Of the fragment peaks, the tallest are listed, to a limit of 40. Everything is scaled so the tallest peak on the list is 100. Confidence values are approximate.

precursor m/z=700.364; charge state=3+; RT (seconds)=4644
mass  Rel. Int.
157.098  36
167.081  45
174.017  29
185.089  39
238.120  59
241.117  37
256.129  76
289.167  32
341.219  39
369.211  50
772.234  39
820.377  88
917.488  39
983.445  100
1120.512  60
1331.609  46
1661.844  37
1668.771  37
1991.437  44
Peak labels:
y2 289.17
y7 820.38
y8 983.45
y9 1120.51
int. PSA-H2O 238.12
int. PSA 256.13
int. PSAI 369.21
Sequences that fit:
1. LSPSAILSPLHYTATEENR | weak

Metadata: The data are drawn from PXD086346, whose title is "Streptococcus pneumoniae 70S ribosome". Taxonomy: Streptococcus pneumoniae TIGR4. The study checks for ribosomal protein bL27 and its N-terminal processing in purified 70S ribosomes of Streptococcus pneumoniae. Ribosomes from wild-type TIGR4 are compared with those from a TIGR4 mutant lacking the Prp protease, one run each. Experimental condition: strain: TIGR4; material: purified 70S ribosome; extract: in-gel trypsin digest, three gel slices. Protease for the digest: trypsin. The spectra were recorded on Q Exactive HF.